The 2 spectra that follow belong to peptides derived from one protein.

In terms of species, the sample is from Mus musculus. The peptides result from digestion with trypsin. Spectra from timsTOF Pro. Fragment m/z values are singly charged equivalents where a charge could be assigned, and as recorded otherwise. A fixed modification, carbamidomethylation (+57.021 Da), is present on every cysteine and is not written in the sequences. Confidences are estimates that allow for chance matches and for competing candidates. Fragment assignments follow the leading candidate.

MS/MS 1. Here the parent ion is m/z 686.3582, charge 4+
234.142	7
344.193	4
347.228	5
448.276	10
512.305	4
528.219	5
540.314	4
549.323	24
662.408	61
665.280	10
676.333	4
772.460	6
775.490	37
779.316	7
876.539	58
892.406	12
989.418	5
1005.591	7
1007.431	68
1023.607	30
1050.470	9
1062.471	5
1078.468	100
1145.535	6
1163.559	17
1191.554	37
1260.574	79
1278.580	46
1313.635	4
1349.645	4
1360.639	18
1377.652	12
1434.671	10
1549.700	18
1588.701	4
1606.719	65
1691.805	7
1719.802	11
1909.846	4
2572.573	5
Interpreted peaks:
| m/z | ion |
|---|---|
| 1078.468 | b10 |
| 1260.574 | b12-18 |
| 1007.431 | b9 |
| 1606.719 | b16 |
| 662.408 | y6 |
| 876.539 | y8 |
| 1278.580 | b12 |
| 775.490 | y7 |
| 1191.554 | b11 |
| 1023.607 | y9 |
| 549.323 | y5 |
| 1360.639 | b13-17 |
| 1549.700 | b15 |
| 1163.559 | a11 |
| 892.406 | b8 |
| 1377.652 | b13 |
| 1719.802 | b17 |
| 1434.671 | b14 |
| 665.280 | b5 |
| 448.276 | y4 |
| 1050.470 | a10 |
| 234.142 | y2 |
| 1691.805 | a17 |
| 1005.591 | y9-18 |
| 779.316 | b7 |
| 528.219 | b4 |
| 347.228 | y3 |
| 989.418 | b9-18 |
| 1588.701 | b16-18 |
| 512.305 | y9^2 |
Assignment: HENFHGGLDAISVGDGLFTILTTLSK [high]

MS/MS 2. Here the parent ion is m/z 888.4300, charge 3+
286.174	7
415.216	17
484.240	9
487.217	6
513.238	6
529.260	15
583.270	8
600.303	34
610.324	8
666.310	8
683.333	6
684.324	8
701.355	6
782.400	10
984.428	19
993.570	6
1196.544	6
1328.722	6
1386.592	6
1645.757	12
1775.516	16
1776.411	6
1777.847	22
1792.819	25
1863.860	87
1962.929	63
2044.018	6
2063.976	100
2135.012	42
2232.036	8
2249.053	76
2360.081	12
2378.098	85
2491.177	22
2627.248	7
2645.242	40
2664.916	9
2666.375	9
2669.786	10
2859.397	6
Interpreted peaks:
| m/z | ion |
|---|---|
| 2063.976 | b18 |
| 1863.860 | y15 |
| 2378.098 | y20 |
| 2249.053 | y19 |
| 1962.929 | y16 |
| 2135.012 | y18 |
| 600.303 | b6 |
| 1792.819 | y14 |
| 2491.177 | y21 |
| 984.428 | y8 |
| 415.216 | b4 |
| 529.260 | b5 |
| 1645.757 | y13 |
| 2360.081 | y20-18 |
| 782.400 | b8-18 |
| 684.324 | b7-17 |
| 583.270 | b6-17 |
| 2232.036 | y19-17 |
| 286.174 | b3 |
| 683.333 | b7-18 |
Assignment: TAIENATVAFFLQCISCHPNNQK [high]

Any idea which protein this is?
Dual E2 ubiquitin-conjugating enzyme/E3 ubiquitin-protein ligase BIRC6 (Birc6, O88738).